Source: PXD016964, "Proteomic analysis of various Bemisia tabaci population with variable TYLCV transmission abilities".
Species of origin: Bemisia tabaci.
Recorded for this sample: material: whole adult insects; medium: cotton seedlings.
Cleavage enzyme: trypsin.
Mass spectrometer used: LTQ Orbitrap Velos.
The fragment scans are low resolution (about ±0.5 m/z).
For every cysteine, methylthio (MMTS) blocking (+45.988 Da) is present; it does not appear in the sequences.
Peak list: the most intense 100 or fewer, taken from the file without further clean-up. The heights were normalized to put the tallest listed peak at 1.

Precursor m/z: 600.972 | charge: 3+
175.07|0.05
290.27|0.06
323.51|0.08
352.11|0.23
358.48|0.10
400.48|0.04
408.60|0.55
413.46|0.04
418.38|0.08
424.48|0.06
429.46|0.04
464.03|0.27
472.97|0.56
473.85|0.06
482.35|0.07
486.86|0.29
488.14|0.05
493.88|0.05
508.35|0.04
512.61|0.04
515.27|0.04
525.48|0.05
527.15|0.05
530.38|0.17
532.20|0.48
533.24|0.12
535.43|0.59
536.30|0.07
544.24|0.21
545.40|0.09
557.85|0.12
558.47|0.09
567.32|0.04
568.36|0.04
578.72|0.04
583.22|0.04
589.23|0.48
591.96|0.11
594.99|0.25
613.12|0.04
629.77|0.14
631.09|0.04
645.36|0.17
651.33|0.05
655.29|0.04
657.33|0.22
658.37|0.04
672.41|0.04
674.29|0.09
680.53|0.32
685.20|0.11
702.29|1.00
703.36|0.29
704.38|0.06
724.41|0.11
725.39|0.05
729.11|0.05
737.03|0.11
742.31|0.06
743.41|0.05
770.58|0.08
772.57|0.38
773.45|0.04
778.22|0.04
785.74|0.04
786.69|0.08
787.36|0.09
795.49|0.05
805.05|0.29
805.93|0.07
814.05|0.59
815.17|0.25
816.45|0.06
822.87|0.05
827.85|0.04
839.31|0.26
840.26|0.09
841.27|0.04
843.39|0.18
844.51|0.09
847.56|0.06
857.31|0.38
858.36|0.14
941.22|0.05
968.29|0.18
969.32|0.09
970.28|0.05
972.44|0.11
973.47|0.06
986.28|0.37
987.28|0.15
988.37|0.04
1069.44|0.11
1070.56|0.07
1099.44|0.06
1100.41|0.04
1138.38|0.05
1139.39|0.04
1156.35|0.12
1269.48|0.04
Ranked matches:
#1 EVDRLEDELGLNKDR, high
Modified residues: none; Formula: C74H125N23O29; Monoisotopic mass: 1799.9014 Da; Bonds covered: 10 of 14; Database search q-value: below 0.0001; Organism: Bemisia tabaci; Observed mass: 1799.894 Da; Stretches of unproven order: E1-V2, L5-E6, N12-D14
Annotated peaks: 175.07 -> y1; 408.60 -> y7++; 472.97 -> y8++; 486.86 -> y12+++; 493.88 -> b8++; 530.38 -> y9++; 532.20 -> y4; 533.24 -> y4 isotope; 578.72 -> b10++; 645.36 -> y5; 651.33 -> y11++; 685.20 -> y6-NH3; 702.29 -> y6; 703.36 -> y6 isotope; 742.31 -> b6; 787.36 -> y13++; 805.05 -> b14-H2O++; 814.05 -> b14++; 839.31 -> b7-H2O; 840.26 -> b7-H2O isotope; 857.31 -> b7; 858.36 -> b7 isotope; 986.28 -> b8; 987.28 -> b8 isotope; 1099.44 -> b9; 1100.41 -> b9 isotope; 1156.35 -> b10; 1269.48 -> b11